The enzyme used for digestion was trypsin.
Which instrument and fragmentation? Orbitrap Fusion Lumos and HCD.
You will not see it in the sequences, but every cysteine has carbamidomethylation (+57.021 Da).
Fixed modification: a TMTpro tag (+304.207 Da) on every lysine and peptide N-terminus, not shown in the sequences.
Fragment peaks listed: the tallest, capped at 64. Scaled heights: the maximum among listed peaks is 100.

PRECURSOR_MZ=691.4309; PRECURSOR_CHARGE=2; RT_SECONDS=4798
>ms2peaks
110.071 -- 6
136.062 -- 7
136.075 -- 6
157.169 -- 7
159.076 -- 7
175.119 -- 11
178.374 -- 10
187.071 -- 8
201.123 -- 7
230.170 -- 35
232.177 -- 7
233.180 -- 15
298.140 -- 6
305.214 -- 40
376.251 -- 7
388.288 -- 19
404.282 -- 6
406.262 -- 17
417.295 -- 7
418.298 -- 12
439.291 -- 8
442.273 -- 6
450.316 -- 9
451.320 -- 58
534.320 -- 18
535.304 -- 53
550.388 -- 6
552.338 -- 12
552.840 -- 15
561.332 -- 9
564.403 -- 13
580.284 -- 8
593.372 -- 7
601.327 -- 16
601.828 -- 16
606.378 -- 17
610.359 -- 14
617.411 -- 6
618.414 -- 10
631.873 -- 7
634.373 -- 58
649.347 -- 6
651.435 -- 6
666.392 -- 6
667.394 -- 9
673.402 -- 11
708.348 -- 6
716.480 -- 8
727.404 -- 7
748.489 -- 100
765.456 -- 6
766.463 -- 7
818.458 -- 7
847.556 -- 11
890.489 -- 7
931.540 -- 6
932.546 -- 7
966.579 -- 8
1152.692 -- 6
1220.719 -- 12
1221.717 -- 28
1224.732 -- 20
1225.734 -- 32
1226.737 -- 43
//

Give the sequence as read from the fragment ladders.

Precursor neutral mass is 1380.847 Da (m/z 691.4309, charge state 2+).

We read the y series from the C-terminus, starting from water plus a proton (19.018):
y1 451.320: +432.302 = K(+304.21)
y2 564.403: +113.083 = L/I
y3 651.435: +87.032 = S
y4 748.489: +97.054 = P
y5 847.556: +99.067 = V
Final y -> MH+: 534.30 = perhaps E + T, or M + V, after taking off the terminal +304.21 (order unknown)

The b ions, taken from the N-terminus, build up from a proton (1.007):
b1 406.262: +405.255 = T with the terminal +304.21
b2 535.304: +129.042 = E
b3 634.373: +99.069 = V
b5 818.458: +184.085 = perhaps P + S (order unknown)
b6 931.540: +113.082 = L/I
Subtracting water and the last b ion from MH+: 432.30 = K(+304.21)

The match is TEVPSLK (calculated mass 1380.847 Da). Note that the steps do not separate L from I.

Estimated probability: 99%
Ions assigned: 305.214 = whole tag | 406.262 = b1+ | 451.320 = y1+ | 535.304 = b2+ | 564.403 = y2+ | 606.378 = a3+ | 634.373 = b3+ | 651.435 = y3+ | 748.489 = y4+ | 818.458 = b5+ | 847.556 = y5+ | 931.540 = b6+ | 932.546 = b6+ iso1